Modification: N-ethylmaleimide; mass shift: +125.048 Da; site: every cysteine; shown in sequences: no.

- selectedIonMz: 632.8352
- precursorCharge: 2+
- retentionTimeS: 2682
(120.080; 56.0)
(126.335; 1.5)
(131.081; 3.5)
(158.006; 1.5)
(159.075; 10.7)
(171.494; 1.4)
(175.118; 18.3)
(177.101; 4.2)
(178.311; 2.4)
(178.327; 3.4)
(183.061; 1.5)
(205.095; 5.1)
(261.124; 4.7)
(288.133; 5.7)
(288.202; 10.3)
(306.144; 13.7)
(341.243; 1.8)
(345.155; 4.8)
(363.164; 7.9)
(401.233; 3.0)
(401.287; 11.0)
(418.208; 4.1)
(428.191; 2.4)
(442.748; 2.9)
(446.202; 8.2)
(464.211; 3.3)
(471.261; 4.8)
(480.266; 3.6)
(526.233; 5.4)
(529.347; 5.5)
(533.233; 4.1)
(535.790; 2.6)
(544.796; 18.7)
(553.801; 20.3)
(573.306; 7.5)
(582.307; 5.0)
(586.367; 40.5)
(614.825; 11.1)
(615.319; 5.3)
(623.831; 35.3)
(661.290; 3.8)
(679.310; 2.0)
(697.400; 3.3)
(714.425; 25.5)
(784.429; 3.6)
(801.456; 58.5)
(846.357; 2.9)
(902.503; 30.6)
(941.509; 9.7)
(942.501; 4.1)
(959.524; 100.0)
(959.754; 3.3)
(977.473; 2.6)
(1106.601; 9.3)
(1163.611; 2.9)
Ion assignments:
mz,ion
175.118,y1
288.202,y2
401.287,y3
529.347,y4
586.367,y5
714.425,y6
801.456,y7
401.233,y7^2+
902.503,y8
959.524,y9
480.266,y9^2+
1106.601,y10
553.801,y10^2+
1163.611,y11
582.307,y11^2+
159.075,b2
306.144,b3
363.164,b4
464.211,b5
679.310,b7
977.473,b10
697.400,y6-17
784.429,y7-17
442.748,y8-18^2+
941.509,y9-18
942.501,y9-17
471.261,y9-18^2+
544.796,y10-18^2+
573.306,y11-18^2+
288.133,b3-18
345.155,b4-18
446.202,b5-18
533.233,b6-18
661.290,b7-18
846.357,b9-18
131.081,a2
623.831,prec-18^2+
177.101,int GF-28
205.095,int GF
120.080,imm. F
Interpretation: TGFGTSQGQLIR
How sure: 0.99
PTMs: none
Molecular formula: C54H89N17O18
Intensity explained: 92%
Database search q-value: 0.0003
Order not shown by the fragments: none

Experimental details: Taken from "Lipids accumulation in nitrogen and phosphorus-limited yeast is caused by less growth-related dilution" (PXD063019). The study covers Yarrowia lipolytica and Rhodotorula toruloides. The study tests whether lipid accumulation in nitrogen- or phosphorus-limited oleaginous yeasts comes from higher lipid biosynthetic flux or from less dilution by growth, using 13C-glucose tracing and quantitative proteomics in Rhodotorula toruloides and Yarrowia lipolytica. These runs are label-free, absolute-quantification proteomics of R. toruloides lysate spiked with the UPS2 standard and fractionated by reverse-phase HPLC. Conditions of this sample: strain: IFO0880; material: cells; method: label-free data-dependent acquisition, Orbitrap Fusion Lumos. Cleaved with trypsin. Fragmentation was done with HCD.